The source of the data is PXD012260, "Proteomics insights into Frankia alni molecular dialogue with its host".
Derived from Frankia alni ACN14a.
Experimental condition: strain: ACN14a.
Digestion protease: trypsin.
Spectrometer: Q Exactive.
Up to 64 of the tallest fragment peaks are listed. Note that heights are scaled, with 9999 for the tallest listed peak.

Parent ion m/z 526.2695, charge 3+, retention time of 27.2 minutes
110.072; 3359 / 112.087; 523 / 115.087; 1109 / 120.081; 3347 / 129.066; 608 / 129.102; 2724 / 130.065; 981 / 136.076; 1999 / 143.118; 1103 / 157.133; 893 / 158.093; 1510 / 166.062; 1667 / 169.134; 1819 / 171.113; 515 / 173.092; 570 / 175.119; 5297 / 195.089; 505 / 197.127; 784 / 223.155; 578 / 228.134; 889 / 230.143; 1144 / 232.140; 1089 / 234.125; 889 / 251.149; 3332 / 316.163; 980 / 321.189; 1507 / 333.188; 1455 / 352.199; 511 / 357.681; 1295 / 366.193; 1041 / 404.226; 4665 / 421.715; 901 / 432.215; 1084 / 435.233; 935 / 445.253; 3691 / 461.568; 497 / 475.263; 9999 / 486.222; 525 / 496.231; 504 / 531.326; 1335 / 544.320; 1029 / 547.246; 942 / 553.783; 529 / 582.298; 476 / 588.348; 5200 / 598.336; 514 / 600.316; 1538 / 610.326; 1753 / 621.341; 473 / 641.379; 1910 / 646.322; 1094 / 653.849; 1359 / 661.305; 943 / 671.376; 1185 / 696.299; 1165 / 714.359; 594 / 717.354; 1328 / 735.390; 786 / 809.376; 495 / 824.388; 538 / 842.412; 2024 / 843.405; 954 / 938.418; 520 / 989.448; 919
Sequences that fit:
1. IHTTFNQM[Oxidation]IAATGR (99%)
Modifications: oxidation on M8
Chemical formula: C67H109N21O21S
Monoisotopic mass: 1575.7828 Da
Mass error: +2.5 ppm
Intensity explained: 55%
Cleavages seen: 11 of 13
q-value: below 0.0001
Protein match: DNA polymerase I (polA, Q0RGY0)
Position in protein: 609-622
Species: Frankia alni
Observed mass: 1575.787 Da
Peaks accounted for:
110.072; 3359 (Imm-H) / 112.087; 523 (Imm-R-NH3) / 115.087; 1109 (n/a) / 120.081; 3347 (Imm-F) / 129.066; 608 (n/a) / 129.102; 2724 (n/a) / 130.065; 981 (n/a) / 136.076; 1999 (n/a) / 143.118; 1103 (n/a) / 157.133; 893 (n/a) / 158.093; 1510 (y1-NH3) / 166.062; 1667 (n/a) / 169.134; 1819 (n/a) / 171.113; 515 (n/a) / 173.092; 570 (int(AT)) / 175.119; 5297 (y1) / 195.089; 505 (n/a) / 197.127; 784 (n/a) / 223.155; 578 (a2) / 228.134; 889 (n/a) / 230.143; 1144 (n/a) / 232.140; 1089 (y2) / 234.125; 889 (n/a) / 251.149; 3332 (b2) / 316.163; 980 (y3-NH3) / 321.189; 1507 (n/a) / 333.188; 1455 (y3) / 352.199; 511 (b3) / 357.681; 1295 (b6++) / 366.193; 1041 (n/a) / 404.226; 4665 (y4) / 421.715; 901 (b7++) / 432.215; 1084 (n/a) / 435.233; 935 (b4-H2O) / 445.253; 3691 (n/a) / 461.568; 497 (n/a) / 475.263; 9999 (y5) / 486.222; 525 (b8-H2O++) / 496.231; 504 (n/a) / 531.326; 1335 (n/a) / 544.320; 1029 (n/a) / 547.246; 942 (n/a) / 553.783; 529 (y10-H2O++) / 582.298; 476 (b5-H2O) / 588.348; 5200 (y6) / 598.336; 514 (n/a) / 600.316; 1538 (b5) / 610.326; 1753 (n/a) / 621.341; 473 (n/a) / 641.379; 1910 (n/a) / 646.322; 1094 (n/a) / 653.849; 1359 (n/a) / 661.305; 943 (n/a) / 671.376; 1185 (n/a) / 696.299; 1165 (n/a) / 714.359; 594 (b6) / 717.354; 1328 (n/a) / 735.390; 786 (y7) / 809.376; 495 (n/a) / 824.388; 538 (n/a) / 842.412; 2024 (b7) / 843.405; 954 (n/a) / 938.418; 520 (n/a) / 989.448; 919 (b8)